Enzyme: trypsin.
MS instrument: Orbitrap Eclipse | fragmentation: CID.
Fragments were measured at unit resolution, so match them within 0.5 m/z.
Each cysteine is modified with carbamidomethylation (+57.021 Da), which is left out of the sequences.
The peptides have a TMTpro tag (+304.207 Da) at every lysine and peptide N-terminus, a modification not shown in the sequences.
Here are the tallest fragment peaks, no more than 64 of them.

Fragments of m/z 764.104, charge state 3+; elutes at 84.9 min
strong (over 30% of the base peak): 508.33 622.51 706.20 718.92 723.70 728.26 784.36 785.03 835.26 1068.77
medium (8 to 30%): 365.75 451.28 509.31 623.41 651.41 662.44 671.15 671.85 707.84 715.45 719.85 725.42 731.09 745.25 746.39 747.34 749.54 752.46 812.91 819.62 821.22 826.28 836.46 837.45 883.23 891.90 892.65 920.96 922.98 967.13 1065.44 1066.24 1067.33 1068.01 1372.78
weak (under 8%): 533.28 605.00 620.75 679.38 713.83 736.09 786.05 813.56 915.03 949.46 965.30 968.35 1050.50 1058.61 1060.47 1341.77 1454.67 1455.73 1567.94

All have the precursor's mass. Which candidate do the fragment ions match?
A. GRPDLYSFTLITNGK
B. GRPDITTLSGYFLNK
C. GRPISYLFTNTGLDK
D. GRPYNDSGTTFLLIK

A

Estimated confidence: high
Peak identities: [(451.28, "y(1)"), (508.33, "y(2)"), (622.51, "y(3)"), (836.46, "y(5)"), (949.46, "y(6)"), (1050.50, "y(7)"), (965.30, "y(14)(2+)"), (365.75, "b(4)(2+)"), (620.75, "b(8)(2+)"), (1341.77, "b(9)"), (671.85, "b(9)(2+)"), (1454.67, "b(10)"), (728.26, "b(10)(2+)"), (1567.94, "b(11)"), (784.36, "b(11)(2+)"), (835.26, "b(12)(2+)"), (891.90, "b(13)(2+)"), (920.96, "b(14)(2+)"), (715.45, "y(10)-H2O(2+)"), (662.44, "b(9)-H2O(2+)"), (718.92, "b(10)-H2O(2+)"), (509.31, "y(2) 13C"), (623.41, "y(3) 13C"), (837.45, "y(5) 13C"), (1455.73, "b(10) 13C")]